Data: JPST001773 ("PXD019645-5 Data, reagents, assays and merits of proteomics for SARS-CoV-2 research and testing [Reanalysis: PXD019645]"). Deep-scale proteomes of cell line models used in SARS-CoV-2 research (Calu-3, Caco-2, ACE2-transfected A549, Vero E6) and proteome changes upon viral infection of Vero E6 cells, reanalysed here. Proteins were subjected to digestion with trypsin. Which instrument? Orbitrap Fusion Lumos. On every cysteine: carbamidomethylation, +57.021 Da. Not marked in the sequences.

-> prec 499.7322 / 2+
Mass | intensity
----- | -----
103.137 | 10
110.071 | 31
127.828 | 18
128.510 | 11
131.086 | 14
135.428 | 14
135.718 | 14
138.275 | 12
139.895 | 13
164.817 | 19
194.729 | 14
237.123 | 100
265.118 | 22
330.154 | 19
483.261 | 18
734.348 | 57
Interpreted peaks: 734.348 (y6), 265.118 (b2 +TY), 237.123 (a2), 110.071 (imm. H)
Proposed sequence: TYGHTYEK, probability 60%